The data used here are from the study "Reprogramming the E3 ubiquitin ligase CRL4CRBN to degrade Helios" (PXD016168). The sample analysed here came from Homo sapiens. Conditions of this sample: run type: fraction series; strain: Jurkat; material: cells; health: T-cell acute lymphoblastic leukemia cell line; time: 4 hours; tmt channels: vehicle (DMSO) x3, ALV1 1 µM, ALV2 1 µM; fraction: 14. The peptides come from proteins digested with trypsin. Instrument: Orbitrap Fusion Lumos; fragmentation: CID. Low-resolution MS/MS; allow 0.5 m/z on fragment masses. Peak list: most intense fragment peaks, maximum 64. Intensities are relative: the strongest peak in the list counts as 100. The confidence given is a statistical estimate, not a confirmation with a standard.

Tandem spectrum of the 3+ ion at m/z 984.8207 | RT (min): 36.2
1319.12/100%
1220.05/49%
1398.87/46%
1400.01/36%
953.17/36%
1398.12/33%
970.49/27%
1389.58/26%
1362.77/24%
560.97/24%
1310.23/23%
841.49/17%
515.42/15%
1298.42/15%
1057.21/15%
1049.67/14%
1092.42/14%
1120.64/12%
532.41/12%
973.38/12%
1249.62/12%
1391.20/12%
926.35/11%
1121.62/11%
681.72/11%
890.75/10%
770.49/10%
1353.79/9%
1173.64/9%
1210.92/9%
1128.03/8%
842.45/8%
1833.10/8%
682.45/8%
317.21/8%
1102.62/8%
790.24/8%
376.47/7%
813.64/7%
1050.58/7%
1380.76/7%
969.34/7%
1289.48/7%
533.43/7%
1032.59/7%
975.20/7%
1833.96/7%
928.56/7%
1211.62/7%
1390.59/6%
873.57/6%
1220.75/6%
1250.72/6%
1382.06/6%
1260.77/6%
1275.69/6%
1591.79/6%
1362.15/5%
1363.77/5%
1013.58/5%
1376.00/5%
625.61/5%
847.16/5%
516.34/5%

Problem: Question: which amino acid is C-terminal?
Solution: Lysine (K).

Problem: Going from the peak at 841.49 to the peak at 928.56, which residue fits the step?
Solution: The spacing of 87.07 matches serine (S), whose residue mass is 87.03.

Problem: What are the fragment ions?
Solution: 376.47 = y1, 532.41 = y2, 1049.67 = y7, 1120.64 = y8, 560.97 = y8++, 1249.62 = y9, 625.61 = y9++, 1362.77 = y10, 790.24 = y12++, 890.75 = y14++, 926.35 = y15++, 1092.42 = y19++, 1128.03 = y20++, 1220.05 = y22++, 1319.12 = y24++, 317.21 = b1, 770.49 = b6, 841.49 = b7, 928.56 = b8, 1173.64 = b11, 1260.77 = b12, 1032.59 = y7-NH3, 515.42 = b3 or y2-NH3, 842.45 = b7 isotope, 1050.58 = y7 isotope, 1121.62 = y8 isotope, 1250.72 = y9 isotope, 1363.77 = y10 isotope

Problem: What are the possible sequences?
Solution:
1. [TMT6plex]-SPTPSAASSSASNSELEAGSEEDRK[TMT6plex] (secure)